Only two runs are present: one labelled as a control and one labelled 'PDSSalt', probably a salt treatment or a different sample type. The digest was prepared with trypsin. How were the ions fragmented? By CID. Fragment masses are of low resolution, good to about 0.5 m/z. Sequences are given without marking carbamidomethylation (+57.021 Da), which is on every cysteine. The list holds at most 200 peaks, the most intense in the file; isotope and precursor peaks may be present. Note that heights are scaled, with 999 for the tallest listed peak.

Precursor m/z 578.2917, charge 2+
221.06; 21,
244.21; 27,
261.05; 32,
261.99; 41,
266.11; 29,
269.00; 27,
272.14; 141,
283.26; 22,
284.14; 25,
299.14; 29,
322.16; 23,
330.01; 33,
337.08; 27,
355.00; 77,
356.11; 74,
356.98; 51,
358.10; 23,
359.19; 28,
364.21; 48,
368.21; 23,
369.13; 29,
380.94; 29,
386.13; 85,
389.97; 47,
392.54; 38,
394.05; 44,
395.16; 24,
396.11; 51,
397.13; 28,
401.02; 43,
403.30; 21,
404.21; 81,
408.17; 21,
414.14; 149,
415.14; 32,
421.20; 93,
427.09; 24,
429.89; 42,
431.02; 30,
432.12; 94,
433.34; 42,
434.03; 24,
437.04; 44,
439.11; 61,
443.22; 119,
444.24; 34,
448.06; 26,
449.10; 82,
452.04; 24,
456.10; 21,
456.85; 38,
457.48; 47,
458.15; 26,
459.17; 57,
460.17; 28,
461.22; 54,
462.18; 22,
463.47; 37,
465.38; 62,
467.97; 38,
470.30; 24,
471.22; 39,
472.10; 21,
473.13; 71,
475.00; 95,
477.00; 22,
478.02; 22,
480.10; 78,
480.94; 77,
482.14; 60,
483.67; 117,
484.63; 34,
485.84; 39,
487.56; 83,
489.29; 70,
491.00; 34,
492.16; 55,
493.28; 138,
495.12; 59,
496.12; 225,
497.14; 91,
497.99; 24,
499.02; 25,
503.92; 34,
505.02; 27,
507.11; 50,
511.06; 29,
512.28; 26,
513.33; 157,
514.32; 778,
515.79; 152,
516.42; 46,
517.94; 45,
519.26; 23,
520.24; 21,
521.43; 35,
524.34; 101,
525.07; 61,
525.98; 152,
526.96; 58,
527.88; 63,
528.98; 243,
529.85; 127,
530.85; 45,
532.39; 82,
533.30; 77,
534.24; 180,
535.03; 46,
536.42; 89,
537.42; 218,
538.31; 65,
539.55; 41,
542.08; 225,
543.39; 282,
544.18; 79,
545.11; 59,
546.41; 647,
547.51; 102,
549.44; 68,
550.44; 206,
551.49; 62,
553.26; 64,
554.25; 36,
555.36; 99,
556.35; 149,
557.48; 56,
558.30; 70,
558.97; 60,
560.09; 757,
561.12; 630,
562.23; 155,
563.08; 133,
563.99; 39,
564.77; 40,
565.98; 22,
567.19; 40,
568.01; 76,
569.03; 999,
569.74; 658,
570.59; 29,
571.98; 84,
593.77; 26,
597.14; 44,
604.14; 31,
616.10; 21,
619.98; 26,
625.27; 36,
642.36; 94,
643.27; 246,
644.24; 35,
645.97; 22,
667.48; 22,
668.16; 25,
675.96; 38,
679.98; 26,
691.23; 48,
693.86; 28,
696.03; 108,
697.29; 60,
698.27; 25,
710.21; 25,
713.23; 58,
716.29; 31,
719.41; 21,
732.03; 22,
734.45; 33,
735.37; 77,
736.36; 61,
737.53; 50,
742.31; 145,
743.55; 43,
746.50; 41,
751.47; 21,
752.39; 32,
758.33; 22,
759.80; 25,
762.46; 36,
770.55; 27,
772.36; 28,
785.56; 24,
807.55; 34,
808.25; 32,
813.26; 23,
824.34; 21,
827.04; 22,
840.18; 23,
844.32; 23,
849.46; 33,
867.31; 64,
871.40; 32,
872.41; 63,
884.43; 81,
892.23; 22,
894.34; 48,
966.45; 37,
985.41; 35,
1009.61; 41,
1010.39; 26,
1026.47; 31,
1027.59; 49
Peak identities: y2 (272.14) | y4 (443.22) | y5 (514.32) | y6 (643.27) | y7 (742.31) | y8 (871.40) | y9 (985.41) | y9 2+ (493.28) | y10 2+ (528.98) | b4 (414.14) | b5 (513.33) | b6 (642.36) | b9 (884.43) | b4-H2O (396.11) | y3 or a4 (386.13) | precursor-H2O 2+ (569.03) | b4 M+1 (415.14) | y4 M+1 (444.24) | y6 M+1 (644.24)
First choice: VANEVEAGNPR [high, 99%]
Theoretical neutral mass: 1154.5680 Da
Precursor error: +0.7 ppm
Matched intensity: 23%
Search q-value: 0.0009
Measured neutral mass: 1154.569 Da
Order taken from the database: G8-N9, P10-R11